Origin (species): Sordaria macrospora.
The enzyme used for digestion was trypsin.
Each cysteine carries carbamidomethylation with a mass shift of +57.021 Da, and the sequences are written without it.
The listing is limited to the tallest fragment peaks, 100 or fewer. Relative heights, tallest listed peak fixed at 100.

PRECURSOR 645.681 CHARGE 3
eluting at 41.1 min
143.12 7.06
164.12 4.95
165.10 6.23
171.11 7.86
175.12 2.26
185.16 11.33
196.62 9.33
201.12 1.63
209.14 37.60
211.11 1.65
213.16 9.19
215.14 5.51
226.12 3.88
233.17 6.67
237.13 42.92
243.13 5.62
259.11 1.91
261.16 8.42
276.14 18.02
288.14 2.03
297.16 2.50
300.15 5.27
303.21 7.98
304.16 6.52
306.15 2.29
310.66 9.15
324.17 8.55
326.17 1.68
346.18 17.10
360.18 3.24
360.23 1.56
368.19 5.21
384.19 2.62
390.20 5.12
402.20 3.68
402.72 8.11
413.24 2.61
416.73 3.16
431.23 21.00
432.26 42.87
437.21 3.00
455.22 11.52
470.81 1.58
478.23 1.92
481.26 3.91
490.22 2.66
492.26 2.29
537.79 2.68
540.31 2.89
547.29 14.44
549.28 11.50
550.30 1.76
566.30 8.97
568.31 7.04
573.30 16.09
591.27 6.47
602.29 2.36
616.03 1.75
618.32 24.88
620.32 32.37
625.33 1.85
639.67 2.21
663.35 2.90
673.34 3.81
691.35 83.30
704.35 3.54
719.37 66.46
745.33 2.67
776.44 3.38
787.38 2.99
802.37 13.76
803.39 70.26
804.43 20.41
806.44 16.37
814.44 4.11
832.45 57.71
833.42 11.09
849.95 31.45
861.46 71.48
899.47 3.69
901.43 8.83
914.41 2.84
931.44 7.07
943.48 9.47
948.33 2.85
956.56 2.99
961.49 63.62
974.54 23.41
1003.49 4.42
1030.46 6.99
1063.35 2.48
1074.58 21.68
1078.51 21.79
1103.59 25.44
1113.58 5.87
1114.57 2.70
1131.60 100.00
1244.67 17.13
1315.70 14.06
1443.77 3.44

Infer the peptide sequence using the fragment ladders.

Neutral mass 1934.021 Da (precursor m/z 645.681, 3+).

y-ion ladder, read starting at the C-terminus, from H2O plus a proton (19.018):
y2 303.21: +284.19 = a gap that may be K + R (this step gives no order)
y3 432.26: +129.05 = E
y4 547.29: +115.03 = D
y5 618.32: +71.03 = A
y6 719.37: +101.05 = T
y7 832.45: +113.08 = L/I
y8 961.49: +129.04 = E
y9 1074.58: +113.09 = L/I
y10 1131.60: +57.02 = G
y11 1244.67: +113.07 = L/I
y12 1315.70: +71.03 = A
y? 1443.77: +128.07 = a gap that may be Q, or A + G (this step gives no order)
From the final y ion to the whole peptide (MH+): 491.26 = an unresolved gap

b ladder, read from the N-terminal end, beginning with a proton (1.007):
b2 237.13: +236.12 = a gap that may be H + V (this step gives no order)
b3 324.17: +87.04 = S
b5 492.26: +168.09 = a gap that may be A + P (this step gives no order)
b6 549.28: +57.02 = G
b7 620.32: +71.04 = A
b8 691.35: +71.03 = A
b9 804.43: +113.08 = L/I
b10 861.46: +57.03 = G
b11 974.54: +113.08 = L/I
b12 1103.59: +129.05 = E

Together the steps give (236.12 Da)S(168.09 Da)GAALGLELTADE(284.19 Da), with each open stretch written as its mass. Any L could be I.

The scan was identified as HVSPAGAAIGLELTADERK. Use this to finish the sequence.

236.12: HV, 236.127 by calculation
168.09: PA, 168.090 by calculation
284.19: RK, 284.196 by calculation
Its calculated mass is 1934.022 Da, and the precursor gives 1934.021.

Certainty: near certain
Ion assignments:
internal IG-CO: 143.12
internal IG: 171.11
a_2: 209.14
internal LT: 215.14
internal PAG: 226.12
b_2: 237.13
internal LE: 243.13
internal PAGA: 297.16
internal GLE: 300.15
y_2: 303.21
b_3-H2O: 306.15
b_7^2: 310.66
b_3: 324.17
b_8^2: 346.18
y_6^2: 360.18
internal PAGAA: 368.19
b_9^2: 402.72
internal IGLE: 413.24
y_7^2: 416.73
b_10^2: 431.23
y_3: 432.26
y_8^2: 481.26
b_5: 492.26
y_9^2: 537.79
y_4: 547.29
b_6: 549.28
y_10^2: 566.30
b_7-H2O: 602.29
y_5: 618.32
b_7: 620.32
prec-H2O^3: 639.67
a_8: 663.35
b_8-H2O: 673.34
b_8: 691.35
y_6: 719.37
a_9: 776.44
b_9: 804.43
y_16^2: 806.44
y_7-H2O: 814.44
y_7: 832.45
y_17^2: 849.95
b_10: 861.46
y_18^2: 899.47
y_8-H2O: 943.48
y_8: 961.49
b_11: 974.54
y_9: 1074.58
b_12: 1103.59
y_10-H2O: 1113.58
y_10-NH3: 1114.57
y_10: 1131.60
y_11: 1244.67
y_12: 1315.70
y_14: 1443.77
Looks chimeric with: LFEVGGDPAETR/2 at m/z 645.82, with y_1 175.12, b_2 261.16, b_3 390.20, y_5 573.30, y_8 802.37, y_9 901.43